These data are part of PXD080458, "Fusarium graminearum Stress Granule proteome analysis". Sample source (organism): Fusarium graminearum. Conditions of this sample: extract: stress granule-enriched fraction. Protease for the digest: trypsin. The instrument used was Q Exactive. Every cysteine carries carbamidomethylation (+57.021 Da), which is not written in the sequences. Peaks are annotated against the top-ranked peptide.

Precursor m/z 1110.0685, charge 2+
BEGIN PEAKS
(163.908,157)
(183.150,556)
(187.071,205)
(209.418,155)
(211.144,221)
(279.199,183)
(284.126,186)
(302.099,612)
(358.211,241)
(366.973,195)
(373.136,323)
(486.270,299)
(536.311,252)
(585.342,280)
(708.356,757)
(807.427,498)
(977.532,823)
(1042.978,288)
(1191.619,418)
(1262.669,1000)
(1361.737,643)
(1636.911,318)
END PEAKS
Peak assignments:
m/z 536.311: y4
m/z 708.356: y6 +GD
m/z 807.427: y7 +V
m/z 977.532: y9 +GL
m/z 1191.619: y11 +DV
m/z 1262.669: y12 +A
m/z 1361.737: y13 +V
m/z 187.071: b2 +DA
m/z 302.099: b3 +D
m/z 373.136: b4 +A
m/z 183.150: internal PI-CO
m/z 211.144: internal PI
m/z 284.126: internal DAP
m/z 358.211: internal PIF
m/z 486.270: internal PIFQ
m/z 585.342: internal PIFQV
First choice: DADAPIFQVADVGLVGDLFEK
Posterior probability: 0.99
Close rivals: none
Mods: none
Molecular formula: C101H155N23O33
Precursor error: +3.0 ppm
Explained intensity: 85%
Protein match: Probable electron transfer flavoprotein subunit alpha (FUG_LOCUS511957, A0A2H3HMG7)
Taxon: Gibberella zeae
Precursor neutral mass: 2218.122 Da